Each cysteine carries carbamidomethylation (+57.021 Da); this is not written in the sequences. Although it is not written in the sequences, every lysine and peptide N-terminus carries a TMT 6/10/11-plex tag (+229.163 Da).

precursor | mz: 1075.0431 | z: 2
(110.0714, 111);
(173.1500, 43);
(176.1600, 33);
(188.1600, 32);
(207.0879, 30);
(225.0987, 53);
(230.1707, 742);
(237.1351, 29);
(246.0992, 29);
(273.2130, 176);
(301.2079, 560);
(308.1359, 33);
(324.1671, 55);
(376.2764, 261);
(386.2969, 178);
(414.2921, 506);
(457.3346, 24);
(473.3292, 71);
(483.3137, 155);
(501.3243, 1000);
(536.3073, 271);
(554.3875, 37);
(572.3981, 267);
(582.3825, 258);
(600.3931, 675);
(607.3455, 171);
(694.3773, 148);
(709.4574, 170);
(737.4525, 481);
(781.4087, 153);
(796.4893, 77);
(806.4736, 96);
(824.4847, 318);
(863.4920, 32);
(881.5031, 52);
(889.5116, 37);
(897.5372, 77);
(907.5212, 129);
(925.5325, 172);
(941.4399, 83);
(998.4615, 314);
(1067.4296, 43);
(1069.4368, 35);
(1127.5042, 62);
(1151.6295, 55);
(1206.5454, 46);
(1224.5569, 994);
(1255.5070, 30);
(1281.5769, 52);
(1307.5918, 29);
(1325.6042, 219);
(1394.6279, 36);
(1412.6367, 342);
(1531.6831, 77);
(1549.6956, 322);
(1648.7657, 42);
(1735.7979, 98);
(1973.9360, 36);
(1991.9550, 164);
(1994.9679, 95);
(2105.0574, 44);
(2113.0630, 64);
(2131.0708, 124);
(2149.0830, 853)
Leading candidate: AISVHSTPEGCSSACK
Assignment confidence: confident
Runners-up: n/a
PTMs: only the fixed ones
Elemental formula: C83[13C]8H151N23[15N]2O30S2
Intensity explained: 91%
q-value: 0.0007
From protein: Insulin-like growth factor 2 mRNA-binding protein 1 (IGF2BP1, Q9NZI8)
Observed mass: 2148.072 Da
Matched peaks:
* 110.0714 = immonium H
* 207.0879 = int. HS-H2O
* 225.0987 = int. HS
* 230.1707 = cleaved tag
* 237.1351 = int. VH
* 273.2130 = a1
* 301.2079 = b1
* 324.1671 = int. SVH
* 376.2764 = y1
* 386.2969 = a2
* 414.2921 = b2
* 473.3292 = a3
* 483.3137 = b3-H2O
* 501.3243 = b3
* 536.3073 = y2
* 572.3981 = a4
* 582.3825 = b4-H2O
* 600.3931 = b4
* 607.3455 = y3
* 694.3773 = y4
* 709.4574 = a5
* 737.4525 = b5
* 781.4087 = y5
* 796.4893 = a6
* 806.4736 = b6-H2O
* 824.4847 = b6
* 897.5372 = a7
* 907.5212 = b7-H2O
* 925.5325 = b7
* 941.4399 = y6
* 998.4615 = y7
* 1127.5042 = y8
* 1151.6295 = b9
* 1206.5454 = y9-H2O
* 1224.5569 = y9
* 1307.5918 = y10-H2O
* 1325.6042 = y10
* 1394.6279 = y11-H2O
* 1412.6367 = y11
* 1531.6831 = y12-H2O
* 1549.6956 = y12
* 1648.7657 = y13
* 1735.7979 = y14
* 2149.0830 = parent

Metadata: Sample origin: Homo sapiens. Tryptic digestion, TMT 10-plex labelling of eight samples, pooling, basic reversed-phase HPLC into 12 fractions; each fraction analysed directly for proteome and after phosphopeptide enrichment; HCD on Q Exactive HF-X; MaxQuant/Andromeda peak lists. Recorded for this sample: strain: iPSC line with NKX2-1 GFP and SFTPC tdTomato reporters; material: iPSC-derived alveolar epithelial type 2 cells; genotype: doxycycline-inducible KRAS G12D in AAVS1; extract: whole proteome; tmt mix: doxycycline vs vehicle. The digest was prepared with trypsin. The instrument in this experiment was Q Exactive HF-X. Peaks come from MaxQuant's processed lists, in which most multiply charged fragments are given as 1+.